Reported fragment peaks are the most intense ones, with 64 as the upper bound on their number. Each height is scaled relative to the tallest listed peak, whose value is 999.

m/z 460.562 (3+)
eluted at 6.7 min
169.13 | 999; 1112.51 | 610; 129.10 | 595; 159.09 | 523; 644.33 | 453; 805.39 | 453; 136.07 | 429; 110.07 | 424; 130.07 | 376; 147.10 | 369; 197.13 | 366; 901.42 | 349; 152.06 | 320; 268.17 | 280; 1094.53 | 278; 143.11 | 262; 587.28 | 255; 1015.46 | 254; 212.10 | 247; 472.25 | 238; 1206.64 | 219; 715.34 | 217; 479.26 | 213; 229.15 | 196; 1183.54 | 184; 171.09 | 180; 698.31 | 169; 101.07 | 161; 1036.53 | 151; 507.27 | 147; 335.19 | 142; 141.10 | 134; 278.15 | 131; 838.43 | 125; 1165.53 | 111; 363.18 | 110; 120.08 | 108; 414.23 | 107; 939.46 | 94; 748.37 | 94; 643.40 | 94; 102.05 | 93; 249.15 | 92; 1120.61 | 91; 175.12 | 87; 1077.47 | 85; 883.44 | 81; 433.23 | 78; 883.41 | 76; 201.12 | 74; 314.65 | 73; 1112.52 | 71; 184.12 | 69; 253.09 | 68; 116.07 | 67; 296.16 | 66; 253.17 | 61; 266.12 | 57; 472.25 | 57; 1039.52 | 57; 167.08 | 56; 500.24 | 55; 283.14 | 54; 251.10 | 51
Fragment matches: {"335.19": "y3", "472.25": "y4", "587.28": "y5", "715.34": "y6", "901.42": "y7", "1015.46": "y8", "1112.51": "y9", "1183.54": "y10", "197.13": "b2", "268.17": "b3", "479.26": "b5", "116.07": "y2-17^2+", "698.31": "y6-17", "883.41": "y7-18", "1165.53": "y10-18", "283.14": "internal APN", "101.07": "Q immonium", "110.07": "H immonium", "159.09": "W immonium"}
Candidate: PVAPNWQDHSTK 99%
Share of listed intensity explained: 37% | Neutral mass: 1378.664 Da

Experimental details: Proteolysis: trypsin.